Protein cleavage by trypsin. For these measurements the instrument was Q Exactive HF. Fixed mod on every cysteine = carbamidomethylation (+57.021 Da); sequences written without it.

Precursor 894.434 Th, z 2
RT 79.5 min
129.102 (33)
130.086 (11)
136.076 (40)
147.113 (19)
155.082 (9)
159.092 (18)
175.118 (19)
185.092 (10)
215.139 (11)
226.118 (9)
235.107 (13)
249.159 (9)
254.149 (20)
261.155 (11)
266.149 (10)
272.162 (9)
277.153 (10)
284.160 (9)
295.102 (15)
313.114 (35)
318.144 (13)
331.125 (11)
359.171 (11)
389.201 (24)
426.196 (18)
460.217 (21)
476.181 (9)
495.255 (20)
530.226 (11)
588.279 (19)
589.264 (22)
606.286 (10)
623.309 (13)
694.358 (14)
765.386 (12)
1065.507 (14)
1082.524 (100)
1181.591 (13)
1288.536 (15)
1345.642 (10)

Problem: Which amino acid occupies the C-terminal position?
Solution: Lysine, K.

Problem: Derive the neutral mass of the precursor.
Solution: Taking the proton mass 1.00728 off the m/z and then multiplying by 2 gives 1786.853 Da.

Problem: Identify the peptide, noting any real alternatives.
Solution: GDGTIYVPGYAAQSFNK
Reliability: near certain, 99%

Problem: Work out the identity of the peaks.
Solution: 129.10 y1-H2O | 130.09 y1-NH3 | 136.08 immonium Y | 147.11 y1 | 155.08 internal-PG | 215.14 internal-TI | 235.11 internal-YA | 249.16 internal-IY-CO | 254.15 internal-VPG | 261.16 y2 | 272.16 internal-GTI | 277.15 internal-IY | 313.11 b4-H2O | 318.14 internal-PGY | 331.13 b4 | 426.20 b5-H2O | 460.22 internal-PGYAA | 495.26 y4 | 588.28 internal-PGYAAQ | 589.26 b6-H2O | 606.29 y5-NH3 | 623.31 y5 | 694.36 y6 | 765.39 y7 | 1065.51 y10-NH3 | 1082.52 y10 | 1181.59 y11

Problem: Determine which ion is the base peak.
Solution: m/z 1082.524 represents y10, namely the last 10 residues (PGYAAQSFNK), charge 1+.